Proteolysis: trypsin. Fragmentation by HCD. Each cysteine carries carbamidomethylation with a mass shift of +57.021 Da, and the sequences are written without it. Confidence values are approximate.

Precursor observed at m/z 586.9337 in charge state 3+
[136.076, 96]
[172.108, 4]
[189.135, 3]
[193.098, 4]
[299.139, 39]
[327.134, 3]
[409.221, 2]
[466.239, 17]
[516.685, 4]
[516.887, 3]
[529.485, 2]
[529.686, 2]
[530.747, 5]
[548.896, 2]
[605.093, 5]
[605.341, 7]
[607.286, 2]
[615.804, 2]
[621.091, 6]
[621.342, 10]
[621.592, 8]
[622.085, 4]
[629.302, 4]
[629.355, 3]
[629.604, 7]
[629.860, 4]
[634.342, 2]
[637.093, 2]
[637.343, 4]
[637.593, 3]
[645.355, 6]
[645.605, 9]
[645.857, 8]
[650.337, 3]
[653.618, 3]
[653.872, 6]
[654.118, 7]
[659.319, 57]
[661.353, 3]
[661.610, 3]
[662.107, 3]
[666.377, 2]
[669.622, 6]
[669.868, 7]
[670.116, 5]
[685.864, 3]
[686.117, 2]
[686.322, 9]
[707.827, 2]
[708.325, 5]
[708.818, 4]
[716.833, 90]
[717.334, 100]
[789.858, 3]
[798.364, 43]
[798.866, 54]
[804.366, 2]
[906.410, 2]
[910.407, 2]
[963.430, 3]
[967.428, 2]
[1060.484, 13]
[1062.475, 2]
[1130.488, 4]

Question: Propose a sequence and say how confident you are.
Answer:
#1 YYDSR(me)PGGYGYGYGR(me) [90%]

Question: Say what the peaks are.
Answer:
136.076  immonium Y
172.108  y(1)-NH3
189.135  y(1)
299.139  a(2)
327.134  b(2)
409.221  y(3)
466.239  y(4)
530.747  y(10) 2+
607.286  y(11)-NH3 2+
615.804  y(11) 2+
629.302  y(5)
659.319  y(12) 2+
686.322  y(6)
707.827  y(13)-H2O 2+
708.325  y(13)-NH3 2+
716.833  y(13) 2+
717.334  y(13) 2+ M+1
789.858  y(14)-NH3 2+
798.364  y(14) 2+
798.866  y(14) 2+ M+1
906.410  y(8)
910.407  b(8)
963.430  y(9)
1060.484  y(10)
1130.488  b(10)